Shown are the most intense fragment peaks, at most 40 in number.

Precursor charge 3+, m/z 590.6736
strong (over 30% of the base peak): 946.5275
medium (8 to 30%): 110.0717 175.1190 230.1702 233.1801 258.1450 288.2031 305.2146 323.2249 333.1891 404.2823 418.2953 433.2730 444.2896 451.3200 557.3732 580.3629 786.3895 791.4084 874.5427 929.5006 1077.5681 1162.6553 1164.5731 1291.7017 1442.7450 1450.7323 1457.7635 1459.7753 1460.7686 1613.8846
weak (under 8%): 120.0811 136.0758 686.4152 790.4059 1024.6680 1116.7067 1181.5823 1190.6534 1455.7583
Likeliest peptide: (tmtpro)-RIEQDMIEK(tmtpro)
Chance of being right: 99%
Precursor mass error: -0.7 ppm | Matched intensity: 41% | Bond coverage: 4 of 8 | Taxon: Python bivittatus | Precursor neutral mass: 1768.999 Da | Order not fixed by the main ion series: R1-D5
Ion assignments: 451.3200 (y1), 580.3629 (y2), 946.5275 (b5), 1077.5681 (b6), 1190.6534 (b7), 557.3732 (b2-NH3), 686.4152 (b3-NH3), 929.5006 (b5-NH3), 1162.6553 (a7), 305.2146 (cleaved tag)

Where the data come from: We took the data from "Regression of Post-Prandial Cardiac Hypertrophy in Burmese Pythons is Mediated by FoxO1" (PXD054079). Biological source: Python bivittatus. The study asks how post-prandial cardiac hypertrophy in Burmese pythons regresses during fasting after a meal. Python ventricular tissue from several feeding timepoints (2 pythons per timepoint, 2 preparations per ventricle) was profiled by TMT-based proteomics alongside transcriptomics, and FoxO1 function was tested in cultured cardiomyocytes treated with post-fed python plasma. Experimental condition: material: heart ventricle tissue; mixed: pooled feeding timepoints (TMT multiplex). Cleavage enzyme: trypsin. Spectra were acquired on Q Exactive HF-X. Peaks come from MaxQuant's processed lists, in which most multiply charged fragments are given as 1+.